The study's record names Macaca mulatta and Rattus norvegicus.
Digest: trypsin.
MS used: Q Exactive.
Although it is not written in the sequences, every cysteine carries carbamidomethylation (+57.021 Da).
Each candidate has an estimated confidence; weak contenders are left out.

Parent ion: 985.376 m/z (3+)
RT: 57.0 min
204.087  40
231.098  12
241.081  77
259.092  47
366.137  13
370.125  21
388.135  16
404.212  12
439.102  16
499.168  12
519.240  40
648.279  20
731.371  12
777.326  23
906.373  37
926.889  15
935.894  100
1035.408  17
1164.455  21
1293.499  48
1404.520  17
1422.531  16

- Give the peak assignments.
  231.098 a(2), 241.081 b(2)-18, 259.092 b(2), 370.125 b(3)-18, 388.135 b(3), 404.212 y(4), 499.168 b(4)-18, 519.240 y(5), 648.279 y(6), 777.326 y(7), 906.373 y(8), 1035.408 y(9), 1164.455 y(10), 1293.499 y(11), 1404.520 b(12), 1422.531 y(12)

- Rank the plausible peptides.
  {"EEEEGEKEEEEGQEEEEEEEDEGAK": "99%"}

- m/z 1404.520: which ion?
  The signal at m/z 1404.520 corresponds to b(12), namely the first 12 residues (EEEEGEKEEEEG), charge 1+.

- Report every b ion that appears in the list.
  b2, b3 and b12.